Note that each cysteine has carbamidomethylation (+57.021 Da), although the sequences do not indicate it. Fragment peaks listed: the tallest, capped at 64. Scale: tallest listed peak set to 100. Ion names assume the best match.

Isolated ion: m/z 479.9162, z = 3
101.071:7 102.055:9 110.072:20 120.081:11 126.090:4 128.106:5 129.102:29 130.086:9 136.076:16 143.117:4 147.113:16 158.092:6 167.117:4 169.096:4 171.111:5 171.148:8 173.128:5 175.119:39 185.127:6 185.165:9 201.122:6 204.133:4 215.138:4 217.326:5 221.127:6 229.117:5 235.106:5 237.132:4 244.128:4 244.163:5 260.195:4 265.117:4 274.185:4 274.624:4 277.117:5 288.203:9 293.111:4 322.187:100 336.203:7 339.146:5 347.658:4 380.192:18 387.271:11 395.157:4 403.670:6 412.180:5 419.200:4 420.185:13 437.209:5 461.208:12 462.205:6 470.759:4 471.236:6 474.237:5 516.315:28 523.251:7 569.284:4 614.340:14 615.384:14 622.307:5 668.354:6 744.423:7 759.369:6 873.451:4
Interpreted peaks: {"175.12": "y1 +R", "288.20": "y2 +L", "387.27": "y3 +V", "516.32": "y4 +E", "615.38": "y5 +V", "744.42": "y6 +E", "873.45": "y7 +E", "171.11": "b1 +[+42.0106]-K", "437.21": "b3 +EH", "347.66": "b5++ +QE", "412.18": "b6++ +E", "158.09": "y1-NH3", "419.20": "b3-H2O", "420.19": "b3-NH3", "274.62": "b4-NH3++", "339.15": "b5-NH3++", "403.67": "b6-NH3++", "143.12": "a1", "474.24": "precursor-NH3+++", "101.07": "Imm-Q", "102.06": "Imm-E", "110.07": "Imm-H"}
Call: [+42.0106]-KEHQEEVEVLR (prob. 70%)
Measured neutral mass: 1436.727 Da

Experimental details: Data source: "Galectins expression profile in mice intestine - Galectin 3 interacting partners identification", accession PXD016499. The sample was sourced from Mus musculus. Sample conditions: strain: C57BL/6; material: jejunum enterocytes. Proteins were subjected to digestion with trypsin. Peptide fragmentation: HCD.